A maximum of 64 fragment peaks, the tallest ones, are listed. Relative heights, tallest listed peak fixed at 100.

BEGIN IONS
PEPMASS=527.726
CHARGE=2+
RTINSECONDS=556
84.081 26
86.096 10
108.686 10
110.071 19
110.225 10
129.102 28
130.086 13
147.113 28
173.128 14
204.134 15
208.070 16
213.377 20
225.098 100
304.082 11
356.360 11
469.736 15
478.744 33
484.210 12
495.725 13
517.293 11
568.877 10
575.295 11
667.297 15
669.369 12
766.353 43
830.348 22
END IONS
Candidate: SHYNM[Oxidation]QMK, 0.60 or SHYNMQM[Oxidation]K, 0.40
Neutral mass: 1053.437 Da
Annotated peaks for the leading candidate: 84.081 = immonium K-17, 110.071 = immonium H, 129.102 = y1-18, 130.086 = y1-17, 147.113 = y1, 225.098 = b2, 484.210 = y7(2+), 495.725 = precursor-64(2+), 766.353 = y6-64, 830.348 = y6

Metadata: This sample is of Maribacter sp. MAR_2009_72 origin. Recorded for this sample: strain: MAR_2009_72 (DSM 29384); material: cells; medium: HaHa_100V with 0.3 g/L casamino acids; treatment: galactose; dose: 2 g/L; time: harvest at OD600 0.25. Enzyme: trypsin. The instrument was Q Exactive HF, and the fragmentation method was HCD.